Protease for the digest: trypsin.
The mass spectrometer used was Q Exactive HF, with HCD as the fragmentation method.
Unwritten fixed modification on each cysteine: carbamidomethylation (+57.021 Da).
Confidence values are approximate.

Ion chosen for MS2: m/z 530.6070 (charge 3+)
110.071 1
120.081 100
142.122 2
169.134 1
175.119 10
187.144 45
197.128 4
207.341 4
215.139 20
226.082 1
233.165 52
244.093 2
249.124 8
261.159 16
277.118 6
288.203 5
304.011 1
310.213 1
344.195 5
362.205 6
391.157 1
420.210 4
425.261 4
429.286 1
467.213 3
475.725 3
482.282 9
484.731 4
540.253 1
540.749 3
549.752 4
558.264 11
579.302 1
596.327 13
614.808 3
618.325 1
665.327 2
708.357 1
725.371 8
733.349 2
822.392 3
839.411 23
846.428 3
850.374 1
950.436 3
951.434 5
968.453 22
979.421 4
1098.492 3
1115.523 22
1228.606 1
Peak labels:
110.07 immonium H
120.08 immonium F
175.12 y1
187.14 internal LT-CO
197.13 internal LT-H2O
215.14 internal LT
226.08 internal EN-H2O
233.17 a2
244.09 internal EN
249.12 internal FE-CO
261.16 b2
277.12 internal FE
288.20 y2
344.20 b3-H2O
362.21 b3
420.21 y7²⁺
425.26 y3
475.73 y8-H2O²⁺
482.28 y4
484.73 y8²⁺
549.75 y9-NH3²⁺
558.26 y9²⁺
579.30 y5-NH3
596.33 y5
614.81 y10²⁺
665.33 y11²⁺
708.36 b12²⁺
725.37 y6
822.39 y7-NH3
839.41 y7
950.44 y8-H2O
951.43 y8-NH3
968.45 y8
1098.49 y9-NH3
1115.52 y9
1228.61 y10
Possible peptides:
- FLTLFENENGHIR: firm
PTMs: none
Molecular formula: C72H108N20O21
Calculated monoisotopic mass: 1588.7998 Da
Bonds covered: 11 of 12
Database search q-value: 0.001
Precursor neutral mass: 1588.799 Da